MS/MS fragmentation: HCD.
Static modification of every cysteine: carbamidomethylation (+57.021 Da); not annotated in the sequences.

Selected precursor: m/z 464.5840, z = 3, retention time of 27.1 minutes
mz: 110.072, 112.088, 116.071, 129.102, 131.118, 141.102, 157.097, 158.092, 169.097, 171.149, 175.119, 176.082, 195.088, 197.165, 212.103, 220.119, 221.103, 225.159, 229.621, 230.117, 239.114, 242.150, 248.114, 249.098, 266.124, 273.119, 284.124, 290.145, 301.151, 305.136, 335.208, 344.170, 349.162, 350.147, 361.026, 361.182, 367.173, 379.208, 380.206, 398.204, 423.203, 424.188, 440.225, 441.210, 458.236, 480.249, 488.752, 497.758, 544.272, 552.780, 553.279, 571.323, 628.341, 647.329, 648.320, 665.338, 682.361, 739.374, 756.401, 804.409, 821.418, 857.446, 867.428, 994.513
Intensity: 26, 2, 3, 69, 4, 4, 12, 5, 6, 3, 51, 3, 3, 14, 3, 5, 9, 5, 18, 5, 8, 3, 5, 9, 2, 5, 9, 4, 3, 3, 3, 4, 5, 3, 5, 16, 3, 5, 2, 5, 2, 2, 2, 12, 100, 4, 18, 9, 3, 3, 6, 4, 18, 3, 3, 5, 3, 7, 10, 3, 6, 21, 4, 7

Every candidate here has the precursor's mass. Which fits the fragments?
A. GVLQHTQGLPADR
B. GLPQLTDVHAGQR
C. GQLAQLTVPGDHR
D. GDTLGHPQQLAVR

A

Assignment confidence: 99%
Labelled peaks: 110.072 H immonium | 112.088 R-NH3 immonium | 129.102 a2 | 141.102 internal PA-CO | 157.097 b2 | 158.092 y1-NH3 | 169.097 internal PA | 175.119 y1 | 221.103 internal HT-H2O | 229.621 y4²⁺ | 239.114 internal HT | 242.150 internal LQ | 266.124 internal QH | 273.119 y2-NH3 | 284.124 internal PAD | 290.145 y2 | 349.162 internal QHT-H2O | 361.182 y3 | 367.173 internal QHT | 379.208 internal LQH | 440.225 y4-H2O | 441.210 y4-NH3 | 458.236 y4 | 488.752 y9-H2O²⁺ | 497.758 y9²⁺ | 552.780 y10-H2O²⁺ | 553.279 y10-NH3²⁺ | 571.323 y5 | 628.341 y6 | 739.374 y7-NH3 | 756.401 y7 | 804.409 b8-NH3 | 821.418 b8 | 857.446 y8 | 994.513 y9